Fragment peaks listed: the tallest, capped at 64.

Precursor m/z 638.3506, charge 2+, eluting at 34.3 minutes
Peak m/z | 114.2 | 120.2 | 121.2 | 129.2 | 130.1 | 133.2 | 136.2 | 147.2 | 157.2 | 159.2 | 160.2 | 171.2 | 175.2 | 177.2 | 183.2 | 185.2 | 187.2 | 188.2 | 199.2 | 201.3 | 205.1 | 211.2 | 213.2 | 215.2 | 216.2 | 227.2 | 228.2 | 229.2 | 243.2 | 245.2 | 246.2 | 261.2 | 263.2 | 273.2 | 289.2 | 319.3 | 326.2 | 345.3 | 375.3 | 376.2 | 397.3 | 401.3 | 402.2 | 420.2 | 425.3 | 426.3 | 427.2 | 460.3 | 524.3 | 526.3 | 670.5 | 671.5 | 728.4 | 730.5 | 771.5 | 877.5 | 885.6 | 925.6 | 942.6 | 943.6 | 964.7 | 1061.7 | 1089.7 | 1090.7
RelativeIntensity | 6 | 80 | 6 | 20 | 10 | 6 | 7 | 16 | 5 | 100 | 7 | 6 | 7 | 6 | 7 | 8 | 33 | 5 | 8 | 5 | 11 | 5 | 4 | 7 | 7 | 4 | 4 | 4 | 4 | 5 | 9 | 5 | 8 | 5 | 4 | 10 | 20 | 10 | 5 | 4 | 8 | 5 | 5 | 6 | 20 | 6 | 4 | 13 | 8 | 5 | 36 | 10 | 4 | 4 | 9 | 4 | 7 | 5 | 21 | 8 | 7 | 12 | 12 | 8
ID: SVFGNTPIDVVK - 99%
Modified residues: none
Precursor mass error: -0.3 ppm
Intensity explained: 56%
Cleavages seen: 9 of 11
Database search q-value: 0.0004
Measured neutral mass: 1274.687 Da
Peptide ends: one end was not made by the enzyme
Residues the ladder does not order: S1-V2, P7-I8
Peak assignments:
120.2: immonium F
129.2: y1-18
147.2: y1
159.2: a2
187.2: b2
246.2: y2
345.3: y3
460.3: y4
670.5: y6
671.5: y6 isotope
771.5: y7
885.6: y8
925.6: y9-17
942.6: y9
943.6: y9 isotope
1089.7: y10
1090.7: y10 isotope

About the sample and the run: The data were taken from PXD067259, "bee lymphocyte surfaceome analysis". Sample source (organism): Apis mellifera. The sample: material: hemocytes; extract: cell-surface tryptic shaving peptides. The digestion used trypsin. Precursors were fragmented using HCD; instrument: Orbitrap Exploris 240. Fragment masses are of low resolution, good to about 0.5 m/z.